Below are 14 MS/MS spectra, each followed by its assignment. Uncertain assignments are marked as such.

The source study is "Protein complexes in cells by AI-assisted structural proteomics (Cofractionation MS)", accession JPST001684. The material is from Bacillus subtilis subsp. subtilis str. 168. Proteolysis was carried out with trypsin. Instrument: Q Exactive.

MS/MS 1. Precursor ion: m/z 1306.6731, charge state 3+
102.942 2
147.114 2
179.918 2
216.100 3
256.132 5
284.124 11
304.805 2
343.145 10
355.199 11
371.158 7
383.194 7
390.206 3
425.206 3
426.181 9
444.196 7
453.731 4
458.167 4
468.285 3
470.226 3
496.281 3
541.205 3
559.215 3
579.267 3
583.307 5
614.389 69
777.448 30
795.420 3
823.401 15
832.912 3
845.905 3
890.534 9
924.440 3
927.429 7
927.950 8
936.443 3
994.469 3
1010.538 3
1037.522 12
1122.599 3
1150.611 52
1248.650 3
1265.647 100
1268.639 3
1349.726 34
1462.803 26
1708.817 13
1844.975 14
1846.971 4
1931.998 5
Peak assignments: {"147.11": "y1", "614.39": "y6", "777.45": "y7", "890.53": "y8", "1349.73": "y13", "1462.80": "y14", "1844.98": "y18", "1932.00": "y19", "425.21": "b3", "823.40": "b7", "924.44": "b8", "1037.52": "b9", "1150.61": "b10", "1265.65": "b11", "1708.82": "b15", "936.44": "b16++", "1268.64": "y24-H2O++", "453.73": "b8-H2O++", "845.91": "b15-H2O++", "927.43": "b16-H2O++", "927.95": "b16-NH3++", "284.12": "internal PDA", "343.15": "internal PMN", "355.20": "internal PGTV", "371.16": "internal SPDA", "383.19": "internal PDAV", "458.17": "internal DPMN"}
Proposed peptides:
1. RHMQNGVTLIDPMNTYISPDAVIGSDTVIYPGTVIK via the M+2 peak [fairly high]
Monoisotopic mass: 3914.9910 Da
Intensity explained: 85%
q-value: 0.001
Neutral mass: 3916.997 Da (M+2 peak)

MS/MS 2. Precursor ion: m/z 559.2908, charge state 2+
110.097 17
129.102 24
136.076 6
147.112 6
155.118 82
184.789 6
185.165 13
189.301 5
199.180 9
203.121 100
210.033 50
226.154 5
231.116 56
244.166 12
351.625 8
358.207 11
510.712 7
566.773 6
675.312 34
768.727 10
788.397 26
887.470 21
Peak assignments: {"147.11": "y1", "244.17": "y2", "358.21": "y3", "675.31": "y5", "788.40": "y6", "887.47": "y7", "231.12": "b2", "129.10": "y1-H2O", "226.15": "y2-H2O", "203.12": "a2"}
Proposed peptides:
1. VMVIC[+71.0371]E[+14.0157]NPK [low]
Neutral mass: 1116.567 Da

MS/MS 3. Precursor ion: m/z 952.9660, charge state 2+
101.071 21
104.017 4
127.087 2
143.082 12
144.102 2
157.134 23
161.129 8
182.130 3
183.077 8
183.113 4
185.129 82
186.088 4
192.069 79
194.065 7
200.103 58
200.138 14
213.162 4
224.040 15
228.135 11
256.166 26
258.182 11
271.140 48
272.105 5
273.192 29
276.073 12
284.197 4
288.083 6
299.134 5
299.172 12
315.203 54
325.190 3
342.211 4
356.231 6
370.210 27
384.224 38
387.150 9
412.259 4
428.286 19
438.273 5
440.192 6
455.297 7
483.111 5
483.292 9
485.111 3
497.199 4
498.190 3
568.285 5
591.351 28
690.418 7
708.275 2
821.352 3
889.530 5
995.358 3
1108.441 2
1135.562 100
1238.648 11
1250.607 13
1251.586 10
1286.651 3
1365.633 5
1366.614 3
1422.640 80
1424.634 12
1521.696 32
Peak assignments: -
Proposed peptides: none found
Neutral mass: 1903.917 Da

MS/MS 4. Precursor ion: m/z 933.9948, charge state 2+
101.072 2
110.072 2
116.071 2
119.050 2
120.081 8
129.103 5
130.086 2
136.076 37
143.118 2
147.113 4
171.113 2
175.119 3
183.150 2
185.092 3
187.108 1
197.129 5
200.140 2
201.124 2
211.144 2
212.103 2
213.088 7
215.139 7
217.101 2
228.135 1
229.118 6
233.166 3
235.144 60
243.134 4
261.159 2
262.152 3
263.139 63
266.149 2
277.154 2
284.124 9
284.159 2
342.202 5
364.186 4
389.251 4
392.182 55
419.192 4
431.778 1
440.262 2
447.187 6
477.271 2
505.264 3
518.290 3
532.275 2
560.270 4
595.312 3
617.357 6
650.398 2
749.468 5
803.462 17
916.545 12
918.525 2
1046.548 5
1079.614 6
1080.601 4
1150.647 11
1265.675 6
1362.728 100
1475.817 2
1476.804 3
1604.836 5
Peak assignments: {"175.12": "y1", "518.29": "y4", "617.36": "y5", "803.46": "y7", "916.55": "y8", "1079.61": "y9", "1150.65": "y10", "1265.68": "y11", "1362.73": "y12", "1475.82": "y13", "1604.84": "y14", "263.14": "b2", "392.18": "b3", "505.26": "b4", "235.14": "a2", "364.19": "a3", "477.27": "a4", "183.15": "internal LP-CO", "185.09": "internal PD-CO", "187.11": "internal SV", "201.12": "internal IS", "211.14": "internal LP", "213.09": "internal PD", "215.14": "internal EL-CO", "229.12": "internal VE", "243.13": "internal EL", "277.15": "internal YI", "284.12": "internal PDA", "342.20": "internal VEL", "447.19": "internal PDAY", "560.27": "internal PDAYI", "136.08": "imm. Y"}
Proposed peptides:
1. YVELPDAYISVVE(+14.02)SLR [low]
Neutral mass: 1865.975 Da

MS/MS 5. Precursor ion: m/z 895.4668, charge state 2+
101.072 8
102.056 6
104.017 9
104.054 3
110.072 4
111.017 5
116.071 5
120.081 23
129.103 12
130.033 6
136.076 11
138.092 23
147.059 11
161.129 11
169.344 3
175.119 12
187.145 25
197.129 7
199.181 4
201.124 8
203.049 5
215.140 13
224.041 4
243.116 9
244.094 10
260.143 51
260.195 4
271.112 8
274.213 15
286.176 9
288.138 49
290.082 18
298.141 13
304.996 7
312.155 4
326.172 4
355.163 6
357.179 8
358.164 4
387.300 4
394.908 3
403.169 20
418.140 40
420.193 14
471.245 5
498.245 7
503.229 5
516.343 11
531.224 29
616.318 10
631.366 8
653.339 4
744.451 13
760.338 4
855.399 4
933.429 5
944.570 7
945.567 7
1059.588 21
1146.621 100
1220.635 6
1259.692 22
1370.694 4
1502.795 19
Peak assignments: -
Proposed peptides: unknown
Neutral mass: 1788.919 Da

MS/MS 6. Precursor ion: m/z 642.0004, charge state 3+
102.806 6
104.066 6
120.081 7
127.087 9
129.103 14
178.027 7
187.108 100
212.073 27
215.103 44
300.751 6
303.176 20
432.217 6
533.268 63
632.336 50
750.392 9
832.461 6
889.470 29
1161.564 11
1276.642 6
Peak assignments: {"432.22": "y3", "533.27": "y4", "632.34": "y5", "832.46": "y7", "889.47": "y8", "215.10": "b2", "1161.56": "b12-H2O", "187.11": "a2"}
Proposed peptides:
1. DVLGTHVNQAGSLVTE(+14.02)NR [very low]
2. DVLGTHVNQAGSLVTENR(+14.02) [very low]
Neutral mass: 1922.979 Da

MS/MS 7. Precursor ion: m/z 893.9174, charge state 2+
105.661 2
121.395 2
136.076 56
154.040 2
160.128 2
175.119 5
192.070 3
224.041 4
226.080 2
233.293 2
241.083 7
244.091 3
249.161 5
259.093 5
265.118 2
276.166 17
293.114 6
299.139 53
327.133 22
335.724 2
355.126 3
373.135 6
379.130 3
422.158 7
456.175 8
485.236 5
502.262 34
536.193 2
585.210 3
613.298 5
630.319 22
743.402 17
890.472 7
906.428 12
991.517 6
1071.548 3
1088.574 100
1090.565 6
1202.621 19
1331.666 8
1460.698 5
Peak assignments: {"175.12": "y1", "502.26": "y4", "630.32": "y5", "743.40": "y6", "890.47": "y7", "991.52": "y8", "1088.57": "y9", "1202.62": "y10", "1331.67": "y11", "1460.70": "y12", "327.13": "b2", "456.18": "b3", "585.21": "b4", "485.24": "y4-NH3", "613.30": "y5-NH3", "1071.55": "y9-NH3", "299.14": "a2", "226.08": "internal EN-H2O", "241.08": "internal EE-H2O", "244.09": "internal EN", "259.09": "internal EE", "265.12": "internal YE-CO", "293.11": "internal YE", "355.13": "internal EEN-H2O", "373.14": "internal EEN", "422.16": "internal YEE", "136.08": "imm. Y"}
Proposed peptides:
1. YYEENPTFIQPE(+14.02)SR [fairly high]
Monoisotopic mass: 1785.8210 Da
Intensity explained: 86%
Neutral mass: 1785.820 Da

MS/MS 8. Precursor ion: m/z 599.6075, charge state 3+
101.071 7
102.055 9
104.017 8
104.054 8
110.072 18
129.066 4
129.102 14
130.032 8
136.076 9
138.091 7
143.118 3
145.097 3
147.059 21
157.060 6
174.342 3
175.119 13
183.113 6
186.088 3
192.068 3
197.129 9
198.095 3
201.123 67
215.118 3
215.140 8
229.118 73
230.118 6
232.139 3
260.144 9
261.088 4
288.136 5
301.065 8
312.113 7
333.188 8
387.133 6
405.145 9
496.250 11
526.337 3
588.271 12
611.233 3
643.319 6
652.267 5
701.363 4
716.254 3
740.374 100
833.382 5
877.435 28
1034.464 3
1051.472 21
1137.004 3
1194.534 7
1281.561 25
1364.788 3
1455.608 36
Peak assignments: {"175.12": "y1", "232.14": "y2", "333.19": "y3", "496.25": "y4", "643.32": "y5", "740.37": "y6", "877.44": "y7", "1051.47": "y8", "1194.53": "y9", "1281.56": "y10", "1455.61": "y11", "229.12": "b2", "215.12": "y2-NH3", "1034.46": "y8-NH3", "201.12": "a2", "260.14": "internal IC[+71.0371]-CO", "288.14": "internal IC[+71.0371]", "312.11": "internal C[+71.0371]H", "387.13": "internal C[+71.0371]SE[+14.0157]-H2O", "405.15": "internal C[+71.0371]SE[+14.0157]", "102.06": "imm. E", "110.07": "imm. H", "136.08": "imm. Y"}
Proposed peptides:
1. VEIC[+71.0371]SE[+14.0157]C[+71.0371]HPFYTGR [low]
Neutral mass: 1795.801 Da

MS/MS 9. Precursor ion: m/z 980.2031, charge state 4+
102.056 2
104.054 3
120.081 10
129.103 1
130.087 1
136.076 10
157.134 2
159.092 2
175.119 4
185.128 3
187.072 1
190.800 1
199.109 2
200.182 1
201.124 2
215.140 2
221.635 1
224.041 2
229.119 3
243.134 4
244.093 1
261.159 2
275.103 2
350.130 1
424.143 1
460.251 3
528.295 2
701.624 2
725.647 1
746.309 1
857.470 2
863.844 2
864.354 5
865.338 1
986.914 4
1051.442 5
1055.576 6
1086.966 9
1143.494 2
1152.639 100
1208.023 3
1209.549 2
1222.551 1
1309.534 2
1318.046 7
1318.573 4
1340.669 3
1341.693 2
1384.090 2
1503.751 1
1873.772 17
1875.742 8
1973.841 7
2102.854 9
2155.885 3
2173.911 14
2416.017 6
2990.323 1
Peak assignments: -
Proposed peptides: unknown
Neutral mass: 3916.783 Da

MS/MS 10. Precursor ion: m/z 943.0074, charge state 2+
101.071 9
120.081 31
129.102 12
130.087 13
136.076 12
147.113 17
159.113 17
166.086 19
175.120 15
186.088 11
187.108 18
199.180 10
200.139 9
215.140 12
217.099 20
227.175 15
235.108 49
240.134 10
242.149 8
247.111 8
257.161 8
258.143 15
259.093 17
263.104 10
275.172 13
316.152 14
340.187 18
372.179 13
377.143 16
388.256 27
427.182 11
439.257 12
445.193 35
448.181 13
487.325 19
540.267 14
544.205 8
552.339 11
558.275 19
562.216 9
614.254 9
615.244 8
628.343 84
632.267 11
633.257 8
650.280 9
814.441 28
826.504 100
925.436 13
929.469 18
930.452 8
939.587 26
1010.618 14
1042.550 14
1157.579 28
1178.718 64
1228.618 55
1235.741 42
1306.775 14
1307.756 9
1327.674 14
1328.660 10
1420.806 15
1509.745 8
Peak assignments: {"147.11": "y1", "275.17": "y2", "388.26": "y3", "487.33": "y4", "826.50": "y7", "939.59": "y8", "1010.62": "y9", "1178.72": "y11", "1235.74": "y12", "1306.78": "y13", "1420.81": "y14", "650.28": "b6", "129.10": "y1-H2O", "130.09": "y1-NH3", "257.16": "y2-H2O", "258.14": "y2-NH3", "562.22": "b5-NH3", "632.27": "b6-H2O", "633.26": "b6-NH3", "240.13": "internal PAA", "340.19": "internal PLE", "377.14": "internal N(+0.98)FN", "439.26": "internal PLEV", "448.18": "internal N(+0.98)FNA", "552.34": "internal PLEVL", "101.07": "imm. Q", "120.08": "imm. F"}
Proposed peptides:
1. TTN(+0.98)FNAGPAALPLEVLQK [fairly high]
Monoisotopic mass: 1883.9993 Da
Intensity explained: 45%
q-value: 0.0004
Neutral mass: 1884.000 Da

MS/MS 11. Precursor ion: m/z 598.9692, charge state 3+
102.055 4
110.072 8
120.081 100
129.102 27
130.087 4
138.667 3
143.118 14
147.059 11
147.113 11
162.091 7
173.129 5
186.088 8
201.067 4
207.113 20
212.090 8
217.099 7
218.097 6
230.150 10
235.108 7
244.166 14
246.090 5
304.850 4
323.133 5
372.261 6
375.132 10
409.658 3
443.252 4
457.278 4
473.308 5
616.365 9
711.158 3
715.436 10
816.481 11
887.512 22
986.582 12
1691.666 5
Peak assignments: {"147.11": "y1", "244.17": "y2", "372.26": "y3", "473.31": "y4", "616.37": "y5", "715.44": "y6", "816.48": "y7", "887.51": "y8", "986.58": "y9", "235.11": "b2", "129.10": "y1-H2O", "130.09": "y1-NH3", "217.10": "b2-H2O", "207.11": "a2", "218.10": "internal AC[+71.0371]-CO", "230.15": "internal TK", "246.09": "internal AC[+71.0371]", "375.13": "internal EAC[+71.0371]", "102.06": "imm. E", "120.08": "imm. F"}
Proposed peptides:
1. FSEAC[+71.0371]AEVATVE[+14.0157]TKPK [low]
Neutral mass: 1793.886 Da

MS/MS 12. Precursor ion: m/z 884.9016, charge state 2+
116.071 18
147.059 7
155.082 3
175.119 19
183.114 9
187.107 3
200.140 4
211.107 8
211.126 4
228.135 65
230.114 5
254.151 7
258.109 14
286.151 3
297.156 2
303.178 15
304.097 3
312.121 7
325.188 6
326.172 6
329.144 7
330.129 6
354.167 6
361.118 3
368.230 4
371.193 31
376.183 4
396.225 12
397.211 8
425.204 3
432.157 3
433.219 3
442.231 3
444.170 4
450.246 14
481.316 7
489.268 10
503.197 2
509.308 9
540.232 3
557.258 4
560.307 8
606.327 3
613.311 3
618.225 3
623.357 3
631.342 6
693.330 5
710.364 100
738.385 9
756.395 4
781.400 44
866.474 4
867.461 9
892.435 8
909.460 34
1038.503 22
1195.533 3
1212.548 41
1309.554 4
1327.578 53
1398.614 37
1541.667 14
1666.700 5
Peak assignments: {"175.12": "y1", "303.18": "y2", "450.25": "y3", "613.31": "y4", "710.36": "y5", "781.40": "y6", "909.46": "y7", "1038.50": "y8", "1212.55": "y9", "1327.58": "y10", "1398.61": "y11", "1541.67": "y12", "228.14": "b2", "371.19": "b3", "442.23": "b4", "557.26": "b5", "286.15": "y2-NH3", "433.22": "y3-NH3", "693.33": "y5-NH3", "892.44": "y7-NH3", "1195.53": "y9-NH3", "1309.55": "y10-H2O", "211.11": "b2-NH3", "354.17": "b3-NH3", "425.20": "b4-NH3", "540.23": "b5-NH3", "200.14": "a2", "230.11": "internal NE[+14.0157]-CO", "258.11": "internal NE[+14.0157]", "297.16": "internal QAP", "304.10": "internal C[+71.0371]E", "312.12": "internal E[+14.0157]AD-H2O", "329.14": "internal NE[+14.0157]A", "330.13": "internal E[+14.0157]AD", "361.12": "internal ADC[+71.0371]", "432.16": "internal C[+71.0371]EQ", "503.20": "internal C[+71.0371]EQA"}
Proposed peptides:
1. LNE[+14.0157]ADC[+71.0371]EQAPYFQR [low]
Neutral mass: 1767.789 Da

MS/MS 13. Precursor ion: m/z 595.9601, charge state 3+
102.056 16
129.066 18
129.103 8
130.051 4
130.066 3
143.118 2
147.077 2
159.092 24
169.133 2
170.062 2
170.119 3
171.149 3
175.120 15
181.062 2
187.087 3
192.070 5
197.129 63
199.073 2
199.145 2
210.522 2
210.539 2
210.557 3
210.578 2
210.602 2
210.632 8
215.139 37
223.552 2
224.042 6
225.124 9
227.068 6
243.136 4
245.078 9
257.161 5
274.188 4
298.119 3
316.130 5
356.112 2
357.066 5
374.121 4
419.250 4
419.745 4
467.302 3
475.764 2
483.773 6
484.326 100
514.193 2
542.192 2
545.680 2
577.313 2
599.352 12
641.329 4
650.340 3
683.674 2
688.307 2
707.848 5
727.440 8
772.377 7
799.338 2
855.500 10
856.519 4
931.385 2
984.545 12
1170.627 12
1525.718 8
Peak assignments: {"175.12": "y1", "274.19": "y2", "484.33": "y4", "599.35": "y5", "727.44": "y6", "855.50": "y7", "984.55": "y8", "1170.63": "y9", "650.34": "y10++", "707.85": "y11++", "772.38": "y12++", "243.14": "b2", "931.39": "b7", "257.16": "y2-NH3", "467.30": "y4-NH3", "419.25": "y7-H2O++", "419.75": "y7-NH3++", "483.77": "y8-H2O++", "577.31": "y9-NH3++", "641.33": "y10-H2O++", "1525.72": "y12-H2O", "225.12": "b2-H2O", "102.06": "a1", "215.14": "a2", "227.07": "internal EN(+0.98)-H2O", "245.08": "internal EN(+0.98)", "298.12": "internal EW-H2O", "316.13": "internal EW", "356.11": "internal EN(+0.98)E-H2O", "374.12": "internal EN(+0.98)E", "159.09": "imm. W"}
Proposed peptides:
1. EIEN(+0.98)EWEQKDPLVR [high]
Monoisotopic mass: 1784.8581 Da
Intensity explained: 67%
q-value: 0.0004
Neutral mass: 1784.858 Da

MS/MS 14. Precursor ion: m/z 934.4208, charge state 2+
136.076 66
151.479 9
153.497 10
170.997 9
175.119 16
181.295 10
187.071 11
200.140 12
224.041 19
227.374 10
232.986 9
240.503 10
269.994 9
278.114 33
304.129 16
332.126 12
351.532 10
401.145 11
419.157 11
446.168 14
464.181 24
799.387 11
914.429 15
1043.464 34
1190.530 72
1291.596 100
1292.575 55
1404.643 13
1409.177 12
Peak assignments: {"175.12": "y1", "799.39": "y7", "914.43": "y8", "1043.46": "y9", "1190.53": "y10", "1291.60": "y11", "1404.64": "y12", "187.07": "b2", "464.18": "b4", "332.13": "b3-H2O", "446.17": "b4-H2O", "278.11": "internal YN", "136.08": "imm. Y"}
Proposed peptides:
1. EGYNITFEDGD(-18.01)DEILR [low]
2. EGYNITFEDGDD(-18.01)EILR [very low]
3. EGYNITFEDGDDE(-18.01)ILR [very low]
Neutral mass: 1866.827 Da